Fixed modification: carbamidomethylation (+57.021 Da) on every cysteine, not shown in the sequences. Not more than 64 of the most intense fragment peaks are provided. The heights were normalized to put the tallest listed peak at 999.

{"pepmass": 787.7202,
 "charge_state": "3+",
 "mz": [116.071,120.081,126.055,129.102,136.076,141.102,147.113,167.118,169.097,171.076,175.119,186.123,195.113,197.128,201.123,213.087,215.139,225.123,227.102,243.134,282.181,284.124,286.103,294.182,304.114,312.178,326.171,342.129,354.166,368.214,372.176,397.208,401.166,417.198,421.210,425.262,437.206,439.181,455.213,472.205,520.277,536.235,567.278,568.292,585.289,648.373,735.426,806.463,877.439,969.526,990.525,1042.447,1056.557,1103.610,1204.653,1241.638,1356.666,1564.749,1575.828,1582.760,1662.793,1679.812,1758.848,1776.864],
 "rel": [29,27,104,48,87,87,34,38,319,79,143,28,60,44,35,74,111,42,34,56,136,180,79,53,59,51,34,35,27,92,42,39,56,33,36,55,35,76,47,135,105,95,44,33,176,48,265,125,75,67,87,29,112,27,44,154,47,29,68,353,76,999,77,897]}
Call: STDPALPPPEDGQSYAPNVLHR
Estimated probability: 99%
Monoisotopic mass: 2360.1397 Da
Backbone bonds with an ion: 15 of 21
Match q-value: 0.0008
Precursor neutral mass: 2360.139 Da
Residues the ladder does not order: S1-D3, P9-E10, G12-Q13, P17-V19
Annotation:
175.12  y1
312.18  y2
425.26  y3
735.43  y6
368.21  y6(2+)
806.46  y7
969.53  y8
1056.56  y9
1241.64  y11
1356.67  y12
1582.76  y14
1679.81  y15
1776.86  y16
304.11  b3
401.17  b4
472.21  b5
585.29  b6
1564.75  y14-H2O
1662.79  y15-NH3
1758.85  y16-H2O
171.08  b2-H2O
286.10  b3-H2O
567.28  b6-H2O
141.10  int PA-CO
167.12  int PP-CO
169.10  int PA
195.11  int PP
213.09  int DP
227.10  int PE
282.18  int PAL
284.12  int DPA
342.13  int PED
397.21  int DPAL
421.21  int PPPE
439.18  int PPED
536.24  int PPPED
136.08  Imm-Y

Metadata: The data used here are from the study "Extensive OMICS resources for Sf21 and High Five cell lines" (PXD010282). The study covers Spodoptera frugiperda and Trichoplusia ni. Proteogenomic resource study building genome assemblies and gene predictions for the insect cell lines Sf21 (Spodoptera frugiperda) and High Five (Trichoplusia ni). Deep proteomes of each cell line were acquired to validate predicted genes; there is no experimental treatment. Recorded for this sample: strain: Sf21; material: cells; extract: tryptic peptides, high pH reversed-phase prefractionated; method: MaxQuant Andromeda peak list, HCD FTMS. The protein sample was treated with trypsin for digestion. Fragment m/z values are singly charged equivalents where a charge could be assigned, and as recorded otherwise.